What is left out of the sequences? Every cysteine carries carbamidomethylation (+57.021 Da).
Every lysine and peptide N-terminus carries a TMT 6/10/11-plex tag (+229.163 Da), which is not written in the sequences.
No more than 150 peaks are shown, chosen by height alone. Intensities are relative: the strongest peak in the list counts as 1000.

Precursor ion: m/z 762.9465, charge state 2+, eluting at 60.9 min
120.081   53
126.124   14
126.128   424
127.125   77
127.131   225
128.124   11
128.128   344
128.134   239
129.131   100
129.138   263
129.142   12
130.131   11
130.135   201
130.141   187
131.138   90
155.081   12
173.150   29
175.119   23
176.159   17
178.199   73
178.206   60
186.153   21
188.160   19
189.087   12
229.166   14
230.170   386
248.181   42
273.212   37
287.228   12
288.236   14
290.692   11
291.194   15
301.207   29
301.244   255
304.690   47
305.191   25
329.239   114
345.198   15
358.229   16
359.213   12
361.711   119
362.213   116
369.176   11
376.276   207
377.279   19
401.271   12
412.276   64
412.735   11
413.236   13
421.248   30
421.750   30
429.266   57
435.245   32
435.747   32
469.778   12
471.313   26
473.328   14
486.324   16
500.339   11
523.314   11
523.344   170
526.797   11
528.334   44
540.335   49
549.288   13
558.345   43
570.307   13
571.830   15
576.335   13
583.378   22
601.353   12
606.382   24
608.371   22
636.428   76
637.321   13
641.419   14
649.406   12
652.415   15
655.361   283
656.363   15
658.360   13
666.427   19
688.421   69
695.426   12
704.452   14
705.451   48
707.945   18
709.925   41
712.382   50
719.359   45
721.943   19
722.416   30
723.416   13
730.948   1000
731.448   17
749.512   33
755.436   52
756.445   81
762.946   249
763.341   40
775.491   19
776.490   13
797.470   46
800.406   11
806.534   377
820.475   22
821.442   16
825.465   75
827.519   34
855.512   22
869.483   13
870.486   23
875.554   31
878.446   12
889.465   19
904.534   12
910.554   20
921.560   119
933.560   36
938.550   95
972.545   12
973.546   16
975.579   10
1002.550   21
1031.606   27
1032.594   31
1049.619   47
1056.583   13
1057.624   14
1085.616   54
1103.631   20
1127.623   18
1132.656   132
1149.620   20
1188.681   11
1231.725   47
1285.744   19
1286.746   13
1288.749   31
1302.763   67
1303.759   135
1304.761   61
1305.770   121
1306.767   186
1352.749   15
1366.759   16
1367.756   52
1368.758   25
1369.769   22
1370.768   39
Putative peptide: AQVLDVM(ox)FK (90%)
Precursor mass error: -0.2 ppm
Bond coverage: 8 of 8
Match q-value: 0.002
Protein match: Lipopolysaccharide-binding protein (Lbp, Q61805)
Location: 240-248
Organism: Mus musculus
Ion assignments: 120.081: imm F | 126.124: reporter ion | 126.128: reporter ion | 127.125: reporter ion | 127.131: reporter ion | 128.124: reporter ion | 128.128: reporter ion | 128.134: reporter ion | 129.131: reporter ion | 129.138: reporter ion | 129.142: reporter ion | 130.131: reporter ion | 130.135: reporter ion | 130.141: reporter ion | 131.138: reporter ion | 230.170: whole tag | 273.212: a1 | 301.207: b1 | 376.276: y1 | 377.279: y1 iso1 | 401.271: a2 | 429.266: b2 | 500.339: a3 | 523.344: y2 | 528.334: b3 | 606.382: y3-CH4SO | 641.419: b4 | 705.451: y4-CH4SO | 730.948: p-CH4SO++ | 731.448: p-CH4SO++ iso1 | 756.445: b5 | 762.946: p++ | 820.475: y5-CH4SO | 827.519: a6 | 855.512: b6 | 933.560: y6-CH4SO | 938.550: b7-CH4SO | 1002.550: b7 | 1085.616: b8-CH4SO | 1149.620: b8

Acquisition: The sample originates from Mus musculus. Sample conditions: run type: fraction series; material: liver; genotype: Hlcs floxed; time: 24 h fasted; tmt mix: eGFP-injected control and iCre-injected Hlcs liver knockout; fraction: 9. Protease used: trypsin. The peptide ions were fragmented by HCD; the mass spectrometer was Orbitrap Fusion Lumos.